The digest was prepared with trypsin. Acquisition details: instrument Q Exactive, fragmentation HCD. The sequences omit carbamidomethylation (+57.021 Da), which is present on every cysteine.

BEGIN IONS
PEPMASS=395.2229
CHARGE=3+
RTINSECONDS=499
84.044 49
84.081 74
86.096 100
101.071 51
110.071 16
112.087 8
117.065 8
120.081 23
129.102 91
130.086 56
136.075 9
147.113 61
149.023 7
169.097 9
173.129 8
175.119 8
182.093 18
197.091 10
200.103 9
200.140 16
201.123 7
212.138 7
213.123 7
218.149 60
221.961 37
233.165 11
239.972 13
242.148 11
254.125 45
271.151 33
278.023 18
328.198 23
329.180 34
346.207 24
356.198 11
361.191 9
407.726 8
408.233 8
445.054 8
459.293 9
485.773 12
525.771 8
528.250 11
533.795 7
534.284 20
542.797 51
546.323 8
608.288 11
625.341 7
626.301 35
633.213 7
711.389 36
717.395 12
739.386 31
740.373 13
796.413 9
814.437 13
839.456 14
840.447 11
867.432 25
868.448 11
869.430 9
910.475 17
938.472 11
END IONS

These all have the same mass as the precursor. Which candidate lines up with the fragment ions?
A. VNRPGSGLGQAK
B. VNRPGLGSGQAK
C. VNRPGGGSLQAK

C, VNRPGGGSLQAK. Matched b and y fragment ions: 8 for A, 8 for B and 10 for C.

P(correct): 0.99
Peaks accounted for:
86.096 imm(L/I)
129.102 y1-H2O
84.081 imm(K-NH3)
147.113 y1
218.149 y2
130.086 y1-NH3
542.797 y11 2+
101.071 imm(Q)
84.044 imm(Q-NH3)
329.180 y3-NH3
346.207 y3
328.198 y3-H2O
534.284 y11-NH3 2+
200.140 y2-H2O
814.437 y9
485.773 y10 2+
717.395 y8
197.091 b2-NH3
459.293 y4
112.087 imm(R-NH3)
546.323 y5
407.726 y9 2+
533.795 y11-H2O 2+
201.123 y2-NH3